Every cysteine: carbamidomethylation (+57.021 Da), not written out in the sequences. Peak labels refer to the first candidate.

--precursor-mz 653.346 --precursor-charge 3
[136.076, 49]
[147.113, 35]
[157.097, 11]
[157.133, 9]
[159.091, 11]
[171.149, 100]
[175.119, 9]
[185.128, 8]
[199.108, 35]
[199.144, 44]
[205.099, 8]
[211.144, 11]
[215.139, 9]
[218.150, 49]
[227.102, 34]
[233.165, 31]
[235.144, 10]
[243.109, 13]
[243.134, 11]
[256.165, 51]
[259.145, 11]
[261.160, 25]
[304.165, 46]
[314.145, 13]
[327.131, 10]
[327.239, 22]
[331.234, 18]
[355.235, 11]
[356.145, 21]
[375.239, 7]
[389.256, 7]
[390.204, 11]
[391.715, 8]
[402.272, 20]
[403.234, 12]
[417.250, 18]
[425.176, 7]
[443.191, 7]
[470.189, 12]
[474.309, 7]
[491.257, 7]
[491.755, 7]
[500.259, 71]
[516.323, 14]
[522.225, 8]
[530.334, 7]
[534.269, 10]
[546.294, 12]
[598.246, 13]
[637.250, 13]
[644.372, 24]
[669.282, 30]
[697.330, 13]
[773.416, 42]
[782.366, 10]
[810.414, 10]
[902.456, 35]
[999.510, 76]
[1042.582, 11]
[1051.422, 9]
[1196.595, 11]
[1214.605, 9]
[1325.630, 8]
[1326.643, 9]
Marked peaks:
- 171.149: a2
- 999.510: y9
- 500.259: y9^2+
- 256.165: b3
- 218.150: y2
- 304.165: internal GVF
- 199.144: b2
- 773.416: y7
- 902.456: y8
- 147.113: y1
- 199.108: internal TP
- 227.102: internal PE
- 233.165: internal FL-CO
- 669.282: internal PEENQA
- 261.160: internal FL
- 644.372: y6
- 327.239: a4
- 356.145: internal PEE
- 402.272: y4
- 417.250: internal GVFL
- 331.234: y3
- 598.246: internal PEENQ
- 314.145: internal NQA
- 243.109: internal NQ
- 470.189: internal PEEN
- 403.234: internal VGVF
- 1196.595: y12-H2O
- 243.134: internal LE
- 157.097: internal VG
- 355.235: b4
- 390.204: internal FLE
- 157.133: internal AI-CO
- 1326.643: y13-H2O isotope
- 1214.605: y12
- 215.139: internal LE-CO
- 185.128: internal AI
- 1325.630: y13-H2O
- 491.755: y9-H2O^2+ isotope
- 443.191: internal ENQA
- 491.257: y9-H2O^2+
- 530.334: y5
Ranked matches: {"VVGVFLEGGTPEENQAIAK": "99%"}
Mods: none; Neutral mass: 1957.016 Da
Further peaks fit a co-eluting peptide: YPIEHGIVNNWDDMEK [z=3] - y4 522.225, y5 637.250, b6 697.330, b7 810.414, y8 1051.422

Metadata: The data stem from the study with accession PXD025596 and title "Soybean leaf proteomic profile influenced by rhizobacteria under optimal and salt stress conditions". Taxon: Glycine max. Experimental condition: material: leaf; setting: growth chamber, vermiculite; time: 28 days after planting. Digestion protease: trypsin. The peptides were measured on Q Exactive HF.